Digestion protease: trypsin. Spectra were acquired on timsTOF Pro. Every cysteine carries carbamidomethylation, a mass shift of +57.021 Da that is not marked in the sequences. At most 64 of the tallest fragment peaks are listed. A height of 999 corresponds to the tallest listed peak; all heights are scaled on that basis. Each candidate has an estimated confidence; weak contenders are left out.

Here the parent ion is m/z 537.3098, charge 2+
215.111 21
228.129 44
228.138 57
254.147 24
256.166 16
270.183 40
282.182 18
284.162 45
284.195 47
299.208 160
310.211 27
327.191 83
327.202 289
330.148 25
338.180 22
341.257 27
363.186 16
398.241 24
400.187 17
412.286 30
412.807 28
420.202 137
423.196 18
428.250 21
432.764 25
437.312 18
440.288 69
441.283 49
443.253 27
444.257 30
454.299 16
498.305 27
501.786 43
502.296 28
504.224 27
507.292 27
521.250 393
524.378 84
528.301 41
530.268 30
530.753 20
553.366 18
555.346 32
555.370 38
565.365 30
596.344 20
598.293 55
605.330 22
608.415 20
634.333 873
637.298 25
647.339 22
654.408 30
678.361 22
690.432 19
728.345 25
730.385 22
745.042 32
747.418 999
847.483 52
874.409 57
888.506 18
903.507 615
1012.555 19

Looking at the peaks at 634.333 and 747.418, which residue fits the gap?
The gap equals 113.085 and corresponds to leucine or isoleucine (L/I), which has a residue mass of 113.084.

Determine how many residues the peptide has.
11 residues long.

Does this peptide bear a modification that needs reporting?
The answer is no.

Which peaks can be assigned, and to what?
363.19 [y(3)], 420.20 [y(4)], 521.25 [y(5)], 634.33 [y(6)], 747.42 [y(7)], 903.51 [y(9)], 501.79 [y(10)^2], 228.14 [b(3)], 327.20 [b(4)], 440.29 [b(5)], 553.37 [b(6)], 654.41 [b(7)], 215.11 [y(2)-17], 504.22 [y(5)-17], 730.39 [y(7)-17], 443.25 [y(9)-18^2], 299.21 [a(4)], 528.30 [p-18^2], 256.17 [int VGV], 270.18 [int GVI]

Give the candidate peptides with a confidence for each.
AVGVILTGMGR [99%]

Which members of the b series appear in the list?
b3, b4, b5, b6 and b7.

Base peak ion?
m/z 747.418 is identified as y(7), representing the last 7 residues (ILTGMGR), charge 1+.

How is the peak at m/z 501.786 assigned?
The ion y(10)^2 accounts for m/z 501.786: the last 10 residues (VGVILTGMGR), charge 2+.

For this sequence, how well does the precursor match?
Expected m/z 537.3104; deviation -1.2 ppm.